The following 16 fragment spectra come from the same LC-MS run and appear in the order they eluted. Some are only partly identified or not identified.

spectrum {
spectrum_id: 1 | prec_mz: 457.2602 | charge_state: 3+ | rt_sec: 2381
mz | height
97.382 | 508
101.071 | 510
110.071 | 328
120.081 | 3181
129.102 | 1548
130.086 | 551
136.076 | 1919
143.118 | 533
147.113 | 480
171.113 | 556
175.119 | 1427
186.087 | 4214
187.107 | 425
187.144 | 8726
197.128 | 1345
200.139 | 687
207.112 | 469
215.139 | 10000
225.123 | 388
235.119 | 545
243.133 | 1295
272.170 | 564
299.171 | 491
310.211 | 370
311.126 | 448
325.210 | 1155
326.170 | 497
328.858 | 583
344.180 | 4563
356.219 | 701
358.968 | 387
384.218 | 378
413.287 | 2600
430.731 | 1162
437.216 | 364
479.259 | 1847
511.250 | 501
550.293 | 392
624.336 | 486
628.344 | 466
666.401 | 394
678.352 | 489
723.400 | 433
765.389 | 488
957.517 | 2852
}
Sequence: LGQLPHVLNYSK via the M+1 peak
Assignment confidence: 99%
Chemical formula: C63H101N17O17
Source protein: Serine/threonine-protein kinase VPS15 (VPS15, P22219)
Residues the ladder does not order: N9-S11
Identified fragments: 147.113 y1 | 511.250 y4 | 624.336 y5 | 723.400 y6 | 430.731 y7 2+ | 957.517 y8 | 479.259 y8 2+ | 628.344 y11 2+ | 171.113 b2 | 299.171 b3 | 129.102 y1-H2O | 130.086 y1-NH3 | 143.118 a2 | 101.071 imm. Q | 110.071 imm. H | 136.076 imm. Y

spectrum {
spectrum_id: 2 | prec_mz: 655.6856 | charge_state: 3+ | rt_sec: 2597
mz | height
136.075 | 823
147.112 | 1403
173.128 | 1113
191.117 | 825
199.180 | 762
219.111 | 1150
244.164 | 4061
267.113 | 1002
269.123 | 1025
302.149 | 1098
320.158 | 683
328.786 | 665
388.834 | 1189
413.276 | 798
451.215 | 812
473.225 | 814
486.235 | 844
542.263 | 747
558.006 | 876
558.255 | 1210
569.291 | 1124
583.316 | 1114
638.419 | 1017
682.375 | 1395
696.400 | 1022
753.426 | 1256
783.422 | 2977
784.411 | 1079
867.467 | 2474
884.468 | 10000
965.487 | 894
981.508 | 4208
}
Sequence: ERPLSIGNNVTTLSYTAK via the M+1 peak
Assignment confidence: 99%
Chemical formula: C85H142N24O29
Source protein: Serine/threonine-protein kinase PKH3 (PKH3, Q03306)
Residues the ladder does not order: E1-S5, S14-A17
Identified fragments: 147.112 y1 | 569.291 y5 | 682.375 y6 | 783.422 y7 | 884.468 y8 | 583.316 b5 | 696.400 b6 | 753.426 b7 | 867.467 b8 | 981.508 b9 | 269.123 b2-NH3 | 136.075 imm. Y

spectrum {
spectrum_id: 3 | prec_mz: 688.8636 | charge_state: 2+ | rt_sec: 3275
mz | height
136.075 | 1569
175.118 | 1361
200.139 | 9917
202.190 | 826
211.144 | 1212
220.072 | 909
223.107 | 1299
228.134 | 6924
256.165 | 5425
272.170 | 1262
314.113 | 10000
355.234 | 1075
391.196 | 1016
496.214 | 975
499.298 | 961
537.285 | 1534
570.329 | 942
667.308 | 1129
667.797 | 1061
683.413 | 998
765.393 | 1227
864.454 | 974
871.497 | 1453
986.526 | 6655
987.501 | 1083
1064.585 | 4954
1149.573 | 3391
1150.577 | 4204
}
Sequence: NLYDTSLANLPR
Assignment confidence: 99%
Chemical formula: C60H97N17O20
Source protein: N-terminal acetyltransferase B complex subunit MDM20 (MDM20, Q12387)
Residues the ladder does not order: N1-L2, T5-S6, N9-L10
Identified fragments: 175.118 y1 | 272.170 y2 | 499.298 y4 | 570.329 y5 | 683.413 y6 | 871.497 y8 | 986.526 y9 | 1149.573 y10 | 228.134 b2 | 391.196 b3 | 200.139 a2 | 211.144 internal LP | 136.075 imm. Y | 1150.577 y10 isotope

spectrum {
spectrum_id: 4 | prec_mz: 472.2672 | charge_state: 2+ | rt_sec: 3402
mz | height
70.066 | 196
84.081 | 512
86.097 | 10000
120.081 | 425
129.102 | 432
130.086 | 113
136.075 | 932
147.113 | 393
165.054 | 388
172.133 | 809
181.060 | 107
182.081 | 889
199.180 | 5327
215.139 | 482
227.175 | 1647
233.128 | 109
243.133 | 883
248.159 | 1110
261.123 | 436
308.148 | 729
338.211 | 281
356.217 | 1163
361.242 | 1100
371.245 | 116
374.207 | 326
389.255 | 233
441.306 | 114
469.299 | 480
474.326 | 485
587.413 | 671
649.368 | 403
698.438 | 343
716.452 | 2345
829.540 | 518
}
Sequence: KFIPYLY
Assignment confidence: 50%
Identified fragments: 182.081 y1 | 389.255 b3 | 649.368 b5 | 371.245 b3-H2O | 374.207 internal IPY | 70.066 imm. P | 84.081 imm. K-NH3 | 86.097 imm. L/I | 120.081 imm. F | 136.075 imm. Y

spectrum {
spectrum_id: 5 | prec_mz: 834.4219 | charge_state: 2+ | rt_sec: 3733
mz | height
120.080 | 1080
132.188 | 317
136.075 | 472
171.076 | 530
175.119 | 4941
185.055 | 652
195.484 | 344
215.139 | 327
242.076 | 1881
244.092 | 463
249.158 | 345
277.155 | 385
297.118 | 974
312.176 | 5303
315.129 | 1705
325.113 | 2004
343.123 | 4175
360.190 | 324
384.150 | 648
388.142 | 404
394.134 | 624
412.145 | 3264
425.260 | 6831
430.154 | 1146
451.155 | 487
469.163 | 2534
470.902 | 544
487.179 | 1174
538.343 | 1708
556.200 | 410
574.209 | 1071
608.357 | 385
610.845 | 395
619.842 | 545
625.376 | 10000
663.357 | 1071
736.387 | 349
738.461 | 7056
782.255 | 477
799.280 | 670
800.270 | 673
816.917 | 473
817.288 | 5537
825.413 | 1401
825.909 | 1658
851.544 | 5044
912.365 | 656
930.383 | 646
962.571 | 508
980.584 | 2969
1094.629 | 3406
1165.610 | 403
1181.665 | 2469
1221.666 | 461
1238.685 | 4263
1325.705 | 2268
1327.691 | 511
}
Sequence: SN[Ammonia-loss]GTSGSNELLSILHR
Assignment confidence: 75%
Identified fragments: 175.119 y1 | 312.176 y2 | 425.260 y3 | 538.343 y4 | 625.376 y5 | 738.461 y6 | 851.544 y7 | 980.584 y8 | 1094.629 y9 | 1181.665 y10 | 1238.685 y11 | 619.842 y11 2+ | 1325.705 y12 | 663.357 y12 2+ | 185.055 b2 | 242.076 b3 | 343.123 b4 | 430.154 b5 | 487.179 b6 | 574.209 b7 | 817.288 b9 | 930.383 b10 | 962.571 y8-H2O | 1221.666 y11-NH3 | 610.845 y11-H2O 2+ | 325.113 b4-H2O | 412.145 b5-H2O | 469.163 b6-H2O | 556.200 b7-H2O | 799.280 b9-H2O | 800.270 b9-NH3 | 912.365 b10-H2O | 315.129 a4 | 825.413 prec-H2O 2+ | 825.909 prec-NH3 2+ | 244.092 internal NE | 388.142 internal GSNE

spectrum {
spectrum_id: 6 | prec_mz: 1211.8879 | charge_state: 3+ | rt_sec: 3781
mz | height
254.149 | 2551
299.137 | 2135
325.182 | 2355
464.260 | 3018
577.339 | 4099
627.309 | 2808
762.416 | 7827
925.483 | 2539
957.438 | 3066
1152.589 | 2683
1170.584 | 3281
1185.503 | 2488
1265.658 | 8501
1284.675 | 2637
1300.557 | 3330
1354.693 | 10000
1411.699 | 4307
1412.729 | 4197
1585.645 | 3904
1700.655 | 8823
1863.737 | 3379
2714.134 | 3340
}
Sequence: VNHLLGQYSASIAGPVYYN[Deamidated]GNDNNNSGGEGFFEK
Assignment confidence: 85%
Chemical formula: C160H229N43O55
Source protein: mRNA-binding protein PUF3 (PUF3, Q07807)
Residues the ladder does not order: V1-L4, G6-Q7, S9-S11, I12-A13, P15-Y17, G20-N23, S26-E29, G30-K34
Identified fragments: 627.309 y5 | 957.438 y9 | 1185.503 y11 | 1585.645 y15 | 1700.655 y16 | 1863.737 y17 | 464.260 b4 | 577.339 b5 | 762.416 b7 | 925.483 b8 | 1170.584 b11 | 1354.693 b13 | 1411.699 b14 | 1152.589 b11-H2O | 1265.658 b12-H2O | 254.149 internal GPV | 325.182 internal AGPV

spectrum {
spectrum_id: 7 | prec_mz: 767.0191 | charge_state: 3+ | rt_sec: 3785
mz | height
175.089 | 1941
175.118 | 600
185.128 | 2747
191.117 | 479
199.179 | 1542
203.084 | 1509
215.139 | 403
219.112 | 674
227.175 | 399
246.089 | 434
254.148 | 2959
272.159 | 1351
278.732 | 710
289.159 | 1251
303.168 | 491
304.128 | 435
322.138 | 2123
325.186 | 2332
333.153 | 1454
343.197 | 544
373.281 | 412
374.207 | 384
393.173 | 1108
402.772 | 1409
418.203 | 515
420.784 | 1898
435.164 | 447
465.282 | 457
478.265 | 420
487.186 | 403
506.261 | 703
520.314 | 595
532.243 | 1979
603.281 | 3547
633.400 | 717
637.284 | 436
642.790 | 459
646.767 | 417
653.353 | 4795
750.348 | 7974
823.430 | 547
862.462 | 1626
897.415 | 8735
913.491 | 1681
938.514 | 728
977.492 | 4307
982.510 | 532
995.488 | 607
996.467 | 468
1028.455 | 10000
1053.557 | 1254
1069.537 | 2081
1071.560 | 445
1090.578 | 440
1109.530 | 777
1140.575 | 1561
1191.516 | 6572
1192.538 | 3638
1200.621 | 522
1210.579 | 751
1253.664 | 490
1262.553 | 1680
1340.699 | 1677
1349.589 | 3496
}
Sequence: AMMSENMYSLASSEIPMHIR via the M+1 peak
Assignment confidence: 90%
Chemical formula: C96H156N26O31S4
Source protein: DNA-dependent ATPase MGS1 (MGS1, P40151)
Residues the ladder does not order: A1-M2, M3-Y8, S13-I15, P16-I19
Identified fragments: 175.118 y1 | 653.353 y5 | 982.510 y8 | 1069.537 y9 | 1140.575 y10 | 1253.664 y11 | 1340.699 y12 | 203.084 b2 | 175.089 a2

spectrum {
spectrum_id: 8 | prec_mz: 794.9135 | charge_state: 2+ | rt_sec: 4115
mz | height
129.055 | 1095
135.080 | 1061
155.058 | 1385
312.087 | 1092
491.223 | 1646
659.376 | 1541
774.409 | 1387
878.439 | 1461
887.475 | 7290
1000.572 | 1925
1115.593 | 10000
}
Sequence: GSTNIDILDLEELR via the M+1 peak
Assignment confidence: 85%
Chemical formula: C67H114N18O26
Source protein: Pre-mRNA-splicing factor CLF1 (CLF1, Q12309)
Residues the ladder does not order: G1-I5, L10-R14
Identified fragments: 659.376 y5 | 774.409 y6 | 887.475 y7 | 1000.572 y8 | 1115.593 y9

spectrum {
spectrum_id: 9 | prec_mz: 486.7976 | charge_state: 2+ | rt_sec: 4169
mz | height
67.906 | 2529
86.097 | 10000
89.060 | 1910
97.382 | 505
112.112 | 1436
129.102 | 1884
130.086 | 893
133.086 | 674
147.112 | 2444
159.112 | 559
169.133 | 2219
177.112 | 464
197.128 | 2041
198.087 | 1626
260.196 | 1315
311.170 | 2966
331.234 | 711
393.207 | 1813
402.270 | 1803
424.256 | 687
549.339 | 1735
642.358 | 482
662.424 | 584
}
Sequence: [Delta:H(2)C(2)]-LGNLFAALK
Assignment confidence: 90%
Source protein: Clustered mitochondria protein 1 (CLU1, Q03690)
Residues the ladder does not order: L1-G2
Identified fragments: 147.112 y1 | 260.196 y2 | 331.234 y3 | 402.270 y4 | 549.339 y5 | 662.424 y6 | 197.128 b2 | 311.170 b3 | 424.256 b4 | 642.358 b6 | 129.102 y1-H2O | 130.086 y1-NH3 | 112.112 a1 | 169.133 a2 | 86.097 imm. L/I

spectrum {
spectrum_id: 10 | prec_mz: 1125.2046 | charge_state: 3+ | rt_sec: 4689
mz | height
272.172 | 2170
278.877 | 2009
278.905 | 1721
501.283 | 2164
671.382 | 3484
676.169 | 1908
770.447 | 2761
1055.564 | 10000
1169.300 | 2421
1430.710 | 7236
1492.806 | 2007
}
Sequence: TTQVPQFLYEAGFGAEDSPDYPGMVGITQPR via the M+2 peak
Assignment confidence: 60%
Identified fragments: 272.172 y2 | 501.283 y4 | 671.382 y6 | 770.447 y7 | 1055.564 y10 | 1430.710 y13

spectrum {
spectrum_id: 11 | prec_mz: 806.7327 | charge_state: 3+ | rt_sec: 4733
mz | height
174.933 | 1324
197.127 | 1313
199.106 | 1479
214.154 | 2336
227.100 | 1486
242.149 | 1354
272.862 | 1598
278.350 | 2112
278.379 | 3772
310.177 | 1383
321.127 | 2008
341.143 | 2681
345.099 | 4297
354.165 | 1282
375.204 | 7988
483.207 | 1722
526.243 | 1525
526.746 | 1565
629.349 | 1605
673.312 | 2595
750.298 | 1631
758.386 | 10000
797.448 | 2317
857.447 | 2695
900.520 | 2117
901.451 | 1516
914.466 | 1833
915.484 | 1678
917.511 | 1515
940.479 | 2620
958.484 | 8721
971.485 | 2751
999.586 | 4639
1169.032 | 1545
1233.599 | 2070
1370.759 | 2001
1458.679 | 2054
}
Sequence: DRFPIEVTPENFANIFTDYK via the M+2 peak
Assignment confidence: 90%
Chemical formula: C112H162N26O34
Source protein: Protein BUR2 (BUR2, Q05949)
Residues the ladder does not order: D1-I5, P9-F12, A13-I15, T17-D18, Y19-K20
Identified fragments: 310.177 y2 | 526.243 y4 | 673.312 y5 | 971.485 y8 | 1458.679 y12 | 629.349 b5 | 758.386 b6 | 857.447 b7 | 958.484 b8 | 940.479 b8-H2O | 341.143 internal PEN

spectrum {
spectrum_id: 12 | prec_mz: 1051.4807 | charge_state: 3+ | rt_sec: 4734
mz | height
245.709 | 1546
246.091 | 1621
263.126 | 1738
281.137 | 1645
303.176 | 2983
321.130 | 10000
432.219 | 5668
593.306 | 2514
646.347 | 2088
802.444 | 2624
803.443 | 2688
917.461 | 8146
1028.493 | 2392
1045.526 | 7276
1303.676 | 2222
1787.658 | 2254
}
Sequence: MNPYLSEFPSNMFYEGSLQN[Deamidated]GVTIEQR
Assignment confidence: 85%
Chemical formula: C139H206N34O46S2
Source protein: ATP-dependent helicase NAM7 (NAM7, P30771)
Residues the ladder does not order: M1-N2, P3-L18, G21-V22, T23-I24, Q26-R27
Identified fragments: 303.176 y2 | 432.219 y3 | 646.347 y5 | 802.444 y7 | 917.461 y8 | 1045.526 y9 | 246.091 b2 | 1028.493 y9-NH3 | 803.443 y7 isotope

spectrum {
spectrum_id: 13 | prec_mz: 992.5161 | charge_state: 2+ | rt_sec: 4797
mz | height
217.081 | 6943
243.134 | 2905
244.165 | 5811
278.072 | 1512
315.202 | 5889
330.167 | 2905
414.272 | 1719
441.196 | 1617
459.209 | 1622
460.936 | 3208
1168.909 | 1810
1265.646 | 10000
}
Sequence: SELEFLGQEYFNIVAPK
Assignment confidence: 90%
Chemical formula: C93H138N20O28
Source protein: Golgi to ER traffic protein 4 (GET4, Q12125)
Residues the ladder does not order: S1-E2, F5-L6, G7-I13, P16-K17
Identified fragments: 244.165 y2 | 315.202 y3 | 414.272 y4 | 1265.646 y11 | 217.081 b2 | 330.167 b3 | 459.209 b4 | 441.196 b4-H2O | 243.134 internal EL

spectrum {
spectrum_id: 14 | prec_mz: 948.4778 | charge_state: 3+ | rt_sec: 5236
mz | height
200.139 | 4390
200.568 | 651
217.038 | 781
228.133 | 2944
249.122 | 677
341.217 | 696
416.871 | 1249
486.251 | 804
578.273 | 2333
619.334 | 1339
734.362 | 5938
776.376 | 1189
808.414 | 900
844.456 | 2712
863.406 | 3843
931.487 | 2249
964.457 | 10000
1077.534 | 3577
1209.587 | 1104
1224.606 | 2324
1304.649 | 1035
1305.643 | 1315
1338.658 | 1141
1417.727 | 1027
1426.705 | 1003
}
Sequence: NLLDDTLFKDEITTFLTEN[Deamidated]GSQSIK
Assignment confidence: 90%
Chemical formula: C125H199N29O46
Source protein: U3 small nucleolar RNA-associated protein 20 (UTP20, P35194)
Residues the ladder does not order: N1-L2, D4-E11, G20-K25
Identified fragments: 619.334 y6 | 734.362 y7 | 863.406 y8 | 964.457 y9 | 1077.534 y10 | 1224.606 y11 | 1426.705 y13 | 228.133 b2 | 341.217 b3 | 1304.649 b11 | 1417.727 b12 | 931.487 b16-H2O 2+ | 200.139 a2 | 249.122 internal TF | 486.251 internal KDEI | 1305.643 b11 isotope

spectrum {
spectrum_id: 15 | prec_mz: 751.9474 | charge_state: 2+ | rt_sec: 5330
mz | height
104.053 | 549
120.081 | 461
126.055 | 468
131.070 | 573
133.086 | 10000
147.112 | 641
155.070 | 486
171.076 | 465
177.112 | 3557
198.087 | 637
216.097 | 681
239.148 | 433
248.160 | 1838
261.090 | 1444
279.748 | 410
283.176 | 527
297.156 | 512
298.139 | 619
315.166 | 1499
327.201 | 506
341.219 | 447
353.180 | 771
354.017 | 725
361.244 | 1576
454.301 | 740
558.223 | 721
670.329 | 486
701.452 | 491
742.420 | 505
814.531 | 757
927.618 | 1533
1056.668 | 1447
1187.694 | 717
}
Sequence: QSVMELINLIITK via the M+1 peak
Assignment confidence: 90%
Chemical formula: C67H120N16O20S
Source protein: U3 small nucleolar RNA-associated protein 20 (UTP20, P35194)
Residues the ladder does not order: Q1-S2, N8-I10
Identified fragments: 147.112 y1 | 248.160 y2 | 361.244 y3 | 701.452 y6 | 814.531 y7 | 927.618 y8 | 1056.668 y9 | 1187.694 y10 | 216.097 b2 | 315.166 b3 | 198.087 b2-H2O | 297.156 b3-H2O | 298.139 b3-NH3 | 558.223 b5-NH3 | 670.329 b6-H2O | 742.420 prec-H2O 2+ | 261.090 internal ME | 341.219 internal LIN | 454.301 internal LINL | 104.053 imm. M

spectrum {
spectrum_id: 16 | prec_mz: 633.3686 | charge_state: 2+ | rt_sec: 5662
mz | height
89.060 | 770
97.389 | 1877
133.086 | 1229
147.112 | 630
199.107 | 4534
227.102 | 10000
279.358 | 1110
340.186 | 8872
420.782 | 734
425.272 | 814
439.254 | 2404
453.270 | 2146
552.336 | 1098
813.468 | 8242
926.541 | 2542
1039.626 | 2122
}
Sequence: PEILPLEVIDK
Assignment confidence: 75%
Identified fragments: 147.112 y1 | 813.468 y7 | 1039.626 y9 | 227.102 b2 | 340.186 b3 | 453.270 b4 | 199.107 a2 | 425.272 a4 | 439.254 internal PLEV | 552.336 internal PLEVI

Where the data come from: The sample material stems from Saccharomyces cerevisiae. Sample details: strain: BY4741; material: cells; genotype: NAT3-protein A tagged; treatment: bait Nat3p (NatB); extract: IgG affinity purification of translating ribosomes (sel-TRAP). The enzyme used for digestion was trypsin. The mass spectrometer used was Q Exactive, with HCD as the fragmentation method.